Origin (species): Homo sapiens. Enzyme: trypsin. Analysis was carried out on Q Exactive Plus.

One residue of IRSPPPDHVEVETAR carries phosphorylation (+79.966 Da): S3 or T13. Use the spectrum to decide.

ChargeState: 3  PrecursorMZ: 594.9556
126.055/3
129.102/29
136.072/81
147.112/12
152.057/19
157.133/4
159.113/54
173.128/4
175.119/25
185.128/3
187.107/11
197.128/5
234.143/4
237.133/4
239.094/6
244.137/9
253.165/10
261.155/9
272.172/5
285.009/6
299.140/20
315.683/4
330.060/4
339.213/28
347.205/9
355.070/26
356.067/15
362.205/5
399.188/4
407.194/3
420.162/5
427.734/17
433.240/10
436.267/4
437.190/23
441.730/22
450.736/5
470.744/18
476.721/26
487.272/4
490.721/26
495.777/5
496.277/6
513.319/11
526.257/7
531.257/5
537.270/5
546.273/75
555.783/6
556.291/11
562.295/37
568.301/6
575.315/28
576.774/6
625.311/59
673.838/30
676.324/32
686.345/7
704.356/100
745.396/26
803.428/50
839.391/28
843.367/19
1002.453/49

Placement on S3 fits y11(2+) at 625.311, y6 at 704.356 and y7 at 803.428; placement on T13 does not. The answer is S3, corresponding to IRS[Phospho]PPPDHVEVETAR.

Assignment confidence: near certain, 99%
Fragment assignments: [(704.356, "y6"), (625.311, "y11(2+)"), (803.428, "y7"), (562.295, "prec-H3PO4(3+)"), (673.838, "y12(2+)"), (339.213, "b3-H3PO4"), (575.315, "y5"), (745.396, "b7-H3PO4"), (490.721, "b8(2+)"), (175.119, "y1"), (437.190, "b3"), (441.730, "b8-H3PO4(2+)"), (843.367, "b7"), (470.744, "y8(2+)"), (253.165, "b2-NH3"), (347.205, "y3"), (686.345, "y6-H2O"), (555.783, "b10-H3PO4(2+)"), (531.257, "b9-H2O(2+)"), (420.162, "b3-NH3"), (237.133, "internal-HV"), (436.267, "b4-H3PO4"), (407.194, "internal-PPPD")]